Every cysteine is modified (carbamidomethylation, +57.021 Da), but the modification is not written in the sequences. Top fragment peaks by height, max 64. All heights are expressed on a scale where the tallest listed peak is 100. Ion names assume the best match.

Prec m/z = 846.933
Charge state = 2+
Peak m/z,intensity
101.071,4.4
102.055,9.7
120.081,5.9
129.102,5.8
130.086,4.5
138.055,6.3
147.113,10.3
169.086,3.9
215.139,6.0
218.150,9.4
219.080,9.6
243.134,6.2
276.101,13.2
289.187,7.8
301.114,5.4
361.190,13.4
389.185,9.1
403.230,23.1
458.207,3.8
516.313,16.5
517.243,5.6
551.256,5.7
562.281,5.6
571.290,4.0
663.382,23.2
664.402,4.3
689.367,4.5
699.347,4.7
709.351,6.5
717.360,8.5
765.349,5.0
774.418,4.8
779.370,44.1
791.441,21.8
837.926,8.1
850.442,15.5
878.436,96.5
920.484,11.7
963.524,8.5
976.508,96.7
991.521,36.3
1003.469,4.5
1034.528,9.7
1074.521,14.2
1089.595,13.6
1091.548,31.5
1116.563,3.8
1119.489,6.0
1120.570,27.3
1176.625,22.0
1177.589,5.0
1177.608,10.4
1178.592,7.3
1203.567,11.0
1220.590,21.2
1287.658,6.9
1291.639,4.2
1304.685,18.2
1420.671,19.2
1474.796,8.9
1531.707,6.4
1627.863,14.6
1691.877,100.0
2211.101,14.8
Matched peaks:
- immonium Q, 101.071
- immonium E, 102.055
- immonium F, 120.081
- y1-H2O+, 129.102
- y1-NH3+, 130.086
- y1+, 147.113
- y2+, 218.150
- b2+, 219.080
- b3+, 276.101
- y3+, 289.187
- a4+, 361.190
- b4+, 389.185
- b5+, 517.243
- y6+, 562.281
- a7+, 689.367
- b7-H2O+, 699.347
- y7+, 709.351
- b7+, 717.360
- precursor-H2O++, 837.926
- y10+, 976.508
- y11+, 1089.595
- y12+, 1176.625
- y13-NH3+, 1287.658
- y13+, 1304.685
- y15+, 1474.796
Plausible peptides: {"AM[Oxidation]GLQSLPVAFGSEAAK": "very strong, 99%"}
Bond coverage: 11 of 16
Neutral mass: 1691.851 Da

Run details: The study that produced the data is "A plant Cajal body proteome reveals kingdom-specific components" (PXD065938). Sample species: Nicotiana benthamiana. Sample conditions: material: leaf nuclear fractions and isolated Cajal bodies; extract: fluorescence-activated sorted nuclei and particles, crosslink reversed; method: label-free, Orbitrap Exploris 480, top20 HCD; pooled peak list. Cleaved with trypsin. Where isotope peaks gave a fragment's charge, it was converted to its singly charged m/z.